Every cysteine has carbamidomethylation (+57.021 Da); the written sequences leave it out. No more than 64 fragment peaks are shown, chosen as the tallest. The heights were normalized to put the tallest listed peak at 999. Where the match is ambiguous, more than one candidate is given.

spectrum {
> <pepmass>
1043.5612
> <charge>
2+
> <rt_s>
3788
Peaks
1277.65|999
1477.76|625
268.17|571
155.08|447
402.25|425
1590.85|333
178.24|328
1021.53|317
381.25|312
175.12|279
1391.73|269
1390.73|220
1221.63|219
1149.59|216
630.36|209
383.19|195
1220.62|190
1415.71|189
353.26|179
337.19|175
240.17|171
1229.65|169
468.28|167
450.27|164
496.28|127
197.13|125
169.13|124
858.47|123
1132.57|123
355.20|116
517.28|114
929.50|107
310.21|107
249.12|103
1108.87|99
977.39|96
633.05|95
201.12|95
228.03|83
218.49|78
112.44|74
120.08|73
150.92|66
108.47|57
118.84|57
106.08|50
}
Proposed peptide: DLPGLLSLGAQYEVLDNLR
ID confidence: 99%
Mods: none; Molecular formula: C93H152N24O30; Backbone bonds with an ion: 14 of 18; Cleavage: one end was not made by the enzyme
Interpreted peaks: y11+ at 1277.65; y13+ at 1477.76; int. LPG at 268.17; int. PG at 155.08; y3+ at 402.25; y14+ at 1590.85; y8+ at 1021.53; int. LPGL at 381.25; y1+ at 175.12; y12+ isotope at 1391.73; y12+ at 1390.73; y10+ isotope at 1221.63; y9+ at 1149.59; y5+ at 630.36; b4+ at 383.19; y10+ at 1220.62; a5+ at 468.28; b5+ at 496.28; y7+ at 858.47; y9-NH3+ at 1132.57; a4+ at 355.20; y4+ at 517.28; y17++ at 929.50; a2+ at 201.12

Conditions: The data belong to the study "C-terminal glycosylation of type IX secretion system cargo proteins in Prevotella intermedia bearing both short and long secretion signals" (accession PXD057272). Species sampled: Prevotella intermedia ATCC 25611 = DSM 20706. Sample details: strain: ATCC 25611; medium: brain-heart infusion and tryptic soy broth with hemin, vitamin K and cysteine; time: 24 h growth. Proteolysis: trypsin. What were the spectra measured on? Orbitrap Fusion Lumos.